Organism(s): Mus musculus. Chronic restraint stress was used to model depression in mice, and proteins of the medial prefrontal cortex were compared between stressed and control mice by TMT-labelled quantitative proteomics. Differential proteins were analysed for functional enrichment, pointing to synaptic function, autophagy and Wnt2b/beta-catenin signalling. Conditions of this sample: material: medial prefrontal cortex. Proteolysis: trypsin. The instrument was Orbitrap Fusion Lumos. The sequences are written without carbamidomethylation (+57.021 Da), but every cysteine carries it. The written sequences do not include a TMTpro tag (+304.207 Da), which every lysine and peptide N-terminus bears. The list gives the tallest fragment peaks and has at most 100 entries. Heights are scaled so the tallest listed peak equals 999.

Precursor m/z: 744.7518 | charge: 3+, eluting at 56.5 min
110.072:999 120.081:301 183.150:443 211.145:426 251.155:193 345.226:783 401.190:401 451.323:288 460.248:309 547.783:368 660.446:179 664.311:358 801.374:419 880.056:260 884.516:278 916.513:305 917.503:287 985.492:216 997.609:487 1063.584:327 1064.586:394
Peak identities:
imm H 110.07
b4(2+) 401.19
b3 664.31
b4 801.37
y8 884.52
b6 985.49
y9 997.61
Peptide candidates:
  DEDHIAHIIELLGSIPR | fairly confident, 90%
Modified residues: only the fixed ones
Elemental formula: C93[13C]7H163N25[15N]2O30
Theoretical neutral mass: 2231.2235 Da
Precursor mass error: +4.5 ppm
Share of listed intensity explained: 39%
Bonds covered: 5 of 16
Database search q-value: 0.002
Protein match: SRSF protein kinase 2 (Srpk2, O54781)
Observed mass: 2231.234 Da
Order not shown by the fragments: D1-D3, I5-A6, H7-I8, E10-R17